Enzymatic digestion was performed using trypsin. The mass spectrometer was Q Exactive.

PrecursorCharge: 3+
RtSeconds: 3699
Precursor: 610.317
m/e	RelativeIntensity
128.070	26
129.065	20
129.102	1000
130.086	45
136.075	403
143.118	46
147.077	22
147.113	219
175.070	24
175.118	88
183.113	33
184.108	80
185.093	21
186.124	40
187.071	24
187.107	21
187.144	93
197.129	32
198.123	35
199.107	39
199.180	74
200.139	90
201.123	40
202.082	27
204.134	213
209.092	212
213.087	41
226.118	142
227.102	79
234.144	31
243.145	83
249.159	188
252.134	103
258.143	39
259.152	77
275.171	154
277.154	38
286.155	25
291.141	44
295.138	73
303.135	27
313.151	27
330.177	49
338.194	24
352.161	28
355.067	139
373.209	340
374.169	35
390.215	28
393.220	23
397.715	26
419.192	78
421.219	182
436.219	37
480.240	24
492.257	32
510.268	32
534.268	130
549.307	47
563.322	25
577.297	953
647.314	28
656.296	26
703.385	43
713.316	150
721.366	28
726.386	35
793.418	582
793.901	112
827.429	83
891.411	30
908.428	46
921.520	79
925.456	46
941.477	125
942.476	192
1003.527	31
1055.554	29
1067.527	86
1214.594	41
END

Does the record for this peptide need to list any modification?
No reportable modification.

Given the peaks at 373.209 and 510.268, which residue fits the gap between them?
Spacing 137.059 -> histidine (H), residue mass 137.059.

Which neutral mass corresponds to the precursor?
In daltons, 1827.929, from (m/z − 1.00728) × 3.

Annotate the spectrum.
147.113 y1 +K | 373.209 y3 +PE | 187.107 y3²⁺ | 510.268 y4 +H | 793.418 y7 +PSV | 921.520 y8 +K | 793.901 y14²⁺ | 243.145 b2 +NK | 390.215 b3 +F | 419.192 b7²⁺ | 908.428 b8 +A | 129.102 y1-H2O | 130.086 y1-NH3 | 258.143 y2-H2O | 492.257 y4-H2O | 226.118 b2-NH3 | 891.411 b8-NH3 | 421.219 internal-PSVH | 647.314 internal-PSVHPE

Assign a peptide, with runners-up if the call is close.
- NKFDFNAAKPSVHPEK	0.99